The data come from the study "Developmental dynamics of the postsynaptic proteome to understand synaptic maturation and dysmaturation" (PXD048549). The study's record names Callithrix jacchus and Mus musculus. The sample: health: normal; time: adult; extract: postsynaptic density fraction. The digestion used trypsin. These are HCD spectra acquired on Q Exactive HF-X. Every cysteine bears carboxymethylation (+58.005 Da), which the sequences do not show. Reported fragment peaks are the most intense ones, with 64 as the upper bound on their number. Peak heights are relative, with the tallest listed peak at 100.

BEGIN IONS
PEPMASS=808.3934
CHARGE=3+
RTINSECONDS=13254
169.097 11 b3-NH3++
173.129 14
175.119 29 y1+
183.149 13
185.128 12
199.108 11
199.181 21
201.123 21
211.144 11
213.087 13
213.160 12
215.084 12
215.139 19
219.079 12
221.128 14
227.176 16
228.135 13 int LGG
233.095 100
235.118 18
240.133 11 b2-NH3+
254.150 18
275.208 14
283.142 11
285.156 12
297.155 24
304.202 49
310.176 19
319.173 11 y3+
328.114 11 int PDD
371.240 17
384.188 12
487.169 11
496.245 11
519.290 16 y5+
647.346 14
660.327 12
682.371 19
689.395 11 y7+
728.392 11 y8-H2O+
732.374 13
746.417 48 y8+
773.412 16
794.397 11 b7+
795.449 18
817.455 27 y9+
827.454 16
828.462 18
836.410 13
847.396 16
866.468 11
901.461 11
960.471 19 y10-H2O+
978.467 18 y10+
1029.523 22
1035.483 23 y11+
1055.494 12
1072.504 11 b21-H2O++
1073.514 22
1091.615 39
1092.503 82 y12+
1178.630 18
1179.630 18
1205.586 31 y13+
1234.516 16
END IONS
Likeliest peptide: QKPDDPLNYFLGGCAGGLTVGSR (0.99)
Modified residues: only the fixed ones
Elemental formula: C105H163N29O35S
Calculated monoisotopic mass: 2422.1587 Da
Measured neutral mass: 2422.158 Da
Order not fixed by the main ion series: Q1-L7, N8-F10, G17-L18, T19-V20, G21-S22